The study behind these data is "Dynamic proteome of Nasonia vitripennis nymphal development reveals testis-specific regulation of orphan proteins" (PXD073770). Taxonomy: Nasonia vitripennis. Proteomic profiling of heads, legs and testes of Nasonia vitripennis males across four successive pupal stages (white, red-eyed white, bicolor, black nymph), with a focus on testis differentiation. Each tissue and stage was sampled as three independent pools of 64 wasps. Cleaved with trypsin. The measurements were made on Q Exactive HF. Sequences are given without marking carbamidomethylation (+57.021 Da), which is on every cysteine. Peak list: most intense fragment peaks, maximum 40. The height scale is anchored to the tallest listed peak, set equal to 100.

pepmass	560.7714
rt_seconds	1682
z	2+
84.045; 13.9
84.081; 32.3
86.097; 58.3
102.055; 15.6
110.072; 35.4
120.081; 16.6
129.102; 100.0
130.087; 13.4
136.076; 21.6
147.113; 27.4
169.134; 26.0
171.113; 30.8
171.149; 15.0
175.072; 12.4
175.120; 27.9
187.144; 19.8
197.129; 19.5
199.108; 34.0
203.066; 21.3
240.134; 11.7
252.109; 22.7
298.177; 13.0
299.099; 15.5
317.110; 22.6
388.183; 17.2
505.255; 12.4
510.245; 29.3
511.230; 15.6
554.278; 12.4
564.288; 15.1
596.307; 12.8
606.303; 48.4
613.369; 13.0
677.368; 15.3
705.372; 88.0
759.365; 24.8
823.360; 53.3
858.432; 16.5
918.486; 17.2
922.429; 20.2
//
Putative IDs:
- SDGGVVTCVAR (prob. 90%)
Formula: C44H77N15O17S; Monoisotopic mass: 1119.5343 Da; Share of listed intensity explained: 26%; Measured neutral mass: 1119.528 Da; Stretches of unproven order: S1-D2, C8-A10
Matched peaks:
* 175.120 = y1
* 505.255 = y4
* 606.303 = y5
* 705.372 = y6
* 918.486 = y9
* 203.066 = b2
* 317.110 = b4
* 299.099 = b4-18
* 175.072 = a2